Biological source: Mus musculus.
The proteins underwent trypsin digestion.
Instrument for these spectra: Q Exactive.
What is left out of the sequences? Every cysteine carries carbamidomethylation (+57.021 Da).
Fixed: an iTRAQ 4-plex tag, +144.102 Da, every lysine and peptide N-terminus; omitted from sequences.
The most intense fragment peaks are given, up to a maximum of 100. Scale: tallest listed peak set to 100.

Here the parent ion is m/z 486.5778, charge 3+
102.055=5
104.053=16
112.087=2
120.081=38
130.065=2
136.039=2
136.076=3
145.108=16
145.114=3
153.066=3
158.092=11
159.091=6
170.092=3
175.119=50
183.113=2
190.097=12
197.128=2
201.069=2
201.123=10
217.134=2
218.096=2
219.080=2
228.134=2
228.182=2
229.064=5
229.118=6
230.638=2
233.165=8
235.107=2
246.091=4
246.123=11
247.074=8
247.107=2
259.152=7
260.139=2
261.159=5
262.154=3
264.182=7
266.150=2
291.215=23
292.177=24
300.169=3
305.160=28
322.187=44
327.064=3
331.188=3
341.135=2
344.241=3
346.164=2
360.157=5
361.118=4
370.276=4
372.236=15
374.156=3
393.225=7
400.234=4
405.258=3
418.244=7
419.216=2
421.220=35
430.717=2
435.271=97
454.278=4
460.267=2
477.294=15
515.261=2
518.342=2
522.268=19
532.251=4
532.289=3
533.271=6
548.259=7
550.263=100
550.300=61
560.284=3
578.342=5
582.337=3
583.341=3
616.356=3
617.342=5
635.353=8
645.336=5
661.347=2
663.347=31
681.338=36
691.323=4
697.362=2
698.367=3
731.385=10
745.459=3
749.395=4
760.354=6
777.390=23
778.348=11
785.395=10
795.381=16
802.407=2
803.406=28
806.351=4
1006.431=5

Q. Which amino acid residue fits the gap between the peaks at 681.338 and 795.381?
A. Subtraction gives 114.043, which matches the residue mass of asparagine (N) (114.043).

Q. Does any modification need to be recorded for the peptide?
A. No modification to report.

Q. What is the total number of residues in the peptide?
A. 10 amino acid residues.

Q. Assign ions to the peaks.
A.
immonium E	102.055
immonium M	104.053
immonium R-NH3	112.087
immonium F	120.081
intact tag	145.108
y1-NH3	158.092
y1	175.119
internal DL-CO	201.123
internal NM-CO	218.096
internal MD-CO	219.080
internal LN	228.134
internal DL	229.118
internal LF-CO	233.165
internal NM	246.091
internal MD	247.074
internal LF	261.159
a1	264.182
b1	292.177
y2-NH3	305.160
y2	322.187
internal MDL	360.157
internal NMD	361.118
a2	393.225
y3-NH3	418.244
b2	421.220
y3	435.271
a3	522.268
b3-H2O	532.251
y4-H2O	532.289
y4-NH3	533.271
b3	550.263
y4	550.300
a4	635.353
b4-H2O	645.336
b4	663.347
y5	681.338
a5	749.395
b5	777.390
y6-NH3	778.348
y6	795.381
b7-NH3	1006.431

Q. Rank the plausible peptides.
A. FEELNMDLFR [99%]